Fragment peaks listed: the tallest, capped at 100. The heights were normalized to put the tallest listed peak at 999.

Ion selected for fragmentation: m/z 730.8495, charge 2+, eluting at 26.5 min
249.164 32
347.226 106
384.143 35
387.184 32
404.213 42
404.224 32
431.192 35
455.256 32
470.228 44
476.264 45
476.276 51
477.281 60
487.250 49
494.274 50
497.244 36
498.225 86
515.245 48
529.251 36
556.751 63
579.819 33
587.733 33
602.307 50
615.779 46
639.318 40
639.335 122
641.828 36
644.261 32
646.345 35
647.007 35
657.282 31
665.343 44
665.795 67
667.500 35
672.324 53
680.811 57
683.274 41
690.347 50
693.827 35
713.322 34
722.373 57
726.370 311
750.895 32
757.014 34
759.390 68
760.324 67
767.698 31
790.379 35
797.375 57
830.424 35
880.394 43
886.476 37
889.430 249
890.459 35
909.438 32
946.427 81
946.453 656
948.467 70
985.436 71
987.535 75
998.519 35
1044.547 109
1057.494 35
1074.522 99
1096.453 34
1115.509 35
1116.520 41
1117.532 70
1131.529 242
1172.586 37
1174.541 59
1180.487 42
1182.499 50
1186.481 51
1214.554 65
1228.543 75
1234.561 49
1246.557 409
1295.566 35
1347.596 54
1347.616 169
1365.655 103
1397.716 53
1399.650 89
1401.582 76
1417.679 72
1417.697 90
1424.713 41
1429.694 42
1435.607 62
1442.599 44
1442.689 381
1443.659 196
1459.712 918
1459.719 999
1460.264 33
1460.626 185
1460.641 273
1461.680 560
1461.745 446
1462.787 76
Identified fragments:
  946.453 y8
  1246.557 y11
  726.370 y6
  889.430 y7
  1131.529 y10
  639.335 y5
  347.226 y3
  1074.522 y9
  498.225 b5-NH3
  1228.543 y11-H2O
  985.436 b9
  665.795 y12-NH3²⁺
  1347.596 y12
  476.276 y4
  487.250 a5
  515.245 b5
  497.244 b5-H2O
  529.251 y9-NH3²⁺
  1057.494 y9-NH3
  1096.453 b10-H2O
  387.184 b4
ID: LTDGQGYSYETVK
Conf.: confident
Lower-ranked matches: n/a
Elemental formula: C64H97N15O24
Monoisotopic mass: 1459.6831 Da
Share of listed intensity explained: 27%
Cleavages seen: 10 of 12
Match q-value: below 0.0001
Neutral mass: 1459.684 Da
Order taken from the database: T11-K13

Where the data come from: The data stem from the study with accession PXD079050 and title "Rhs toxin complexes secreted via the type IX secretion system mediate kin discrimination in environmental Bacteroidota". Species sampled: Chryseobacterium nematophagum. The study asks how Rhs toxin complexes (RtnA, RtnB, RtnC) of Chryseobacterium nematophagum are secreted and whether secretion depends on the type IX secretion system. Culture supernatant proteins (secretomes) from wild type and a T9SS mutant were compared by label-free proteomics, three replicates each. Sample details: material: culture supernatant (secreted proteins); time: overnight culture; extract: TCA precipitation. Enzymatic digestion was performed using trypsin. Run on timsTOF HT.